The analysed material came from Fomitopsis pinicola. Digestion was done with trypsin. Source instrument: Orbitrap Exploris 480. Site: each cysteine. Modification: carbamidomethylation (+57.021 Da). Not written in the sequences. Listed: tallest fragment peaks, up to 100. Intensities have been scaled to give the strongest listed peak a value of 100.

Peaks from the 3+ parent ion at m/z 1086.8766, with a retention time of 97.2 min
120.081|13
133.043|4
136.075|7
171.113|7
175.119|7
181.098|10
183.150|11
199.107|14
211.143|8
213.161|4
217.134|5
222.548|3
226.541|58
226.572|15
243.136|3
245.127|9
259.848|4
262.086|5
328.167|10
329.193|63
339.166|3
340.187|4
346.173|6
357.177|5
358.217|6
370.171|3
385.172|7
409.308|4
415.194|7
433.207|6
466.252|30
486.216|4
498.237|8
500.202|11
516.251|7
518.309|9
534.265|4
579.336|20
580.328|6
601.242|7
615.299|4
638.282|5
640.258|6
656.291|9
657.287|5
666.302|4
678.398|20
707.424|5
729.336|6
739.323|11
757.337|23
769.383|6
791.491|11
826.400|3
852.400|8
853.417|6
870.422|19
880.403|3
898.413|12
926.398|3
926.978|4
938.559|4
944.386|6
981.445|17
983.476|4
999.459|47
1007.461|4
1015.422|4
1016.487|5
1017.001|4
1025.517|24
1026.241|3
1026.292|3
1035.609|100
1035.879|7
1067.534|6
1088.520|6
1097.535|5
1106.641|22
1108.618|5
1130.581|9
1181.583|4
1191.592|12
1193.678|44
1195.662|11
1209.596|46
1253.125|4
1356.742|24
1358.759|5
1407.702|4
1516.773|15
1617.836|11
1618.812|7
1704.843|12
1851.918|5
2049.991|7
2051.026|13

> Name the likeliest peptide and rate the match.
  TPGTEDGVLEPIPTFSTCYSAPFIVLHPGR (confidence 99%)

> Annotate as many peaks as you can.
| m/z | ion |
|---|---|
| 120.081 | F immonium |
| 133.043 | C(cam) immonium |
| 136.075 | Y immonium |
| 171.113 | a2 |
| 175.119 | y1 |
| 181.098 | b2-H2O |
| 183.150 | int(PI-CO) |
| 199.107 | b2 |
| 211.143 | int(PI) |
| 213.161 | int(VL) |
| 217.134 | int(PF-CO) |
| 243.136 | int(LE) |
| 245.127 | int(PF) |
| 262.086 | int(TC) |
| 328.167 | int(PTF-H2O) |
| 329.193 | y3 |
| 339.166 | b4-H2O |
| 340.187 | int(LEP) |
| 346.173 | int(PTF) |
| 357.177 | b4 |
| 385.172 | int(PGTE) |
| 433.207 | int(PTFS) |
| 466.252 | y4 |
| 486.216 | b5 |
| 500.202 | int(PGTED) |
| 518.309 | y9^2+ |
| 579.336 | y5 |
| 601.242 | b6 |
| 640.258 | b7-H2O |
| 678.398 | y6 |
| 707.424 | int(PFIVLH) |
| 729.336 | a8 |
| 739.323 | b8-H2O |
| 757.337 | b8 |
| 791.491 | y7 |
| 852.400 | b9-H2O |
| 870.422 | b9 |
| 938.559 | y8 |
| 981.445 | b10-H2O |
| 999.459 | b10 |
| 1017.001 | y18-NH3^2+ |
| 1025.517 | y18^2+ |
| 1035.609 | y9 |
| 1106.641 | y10 |
| 1130.581 | y20^2+ |
| 1191.592 | b12-H2O |
| 1193.678 | y11 |
| 1209.596 | b12 |
| 1356.742 | y12 |
| 1407.702 | b14 |
| 1516.773 | y13 |
| 1617.836 | y14 |
| 1704.843 | y15 |
| 1851.918 | y16 |
| 2049.991 | y18 |

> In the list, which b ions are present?
b2, b4, b5, b6, b8, b9, b10, b12 and b14.

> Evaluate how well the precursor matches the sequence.
Calculated m/z: 1086.8762; error: +0.4 ppm.

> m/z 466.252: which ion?
The ion at m/z 466.252 is y4, corresponding to the last 4 residues (HPGR), charge 1+.

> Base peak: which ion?
You are looking at y9 at m/z 1035.609, which corresponds to the last 9 residues (PFIVLHPGR), charge 1+.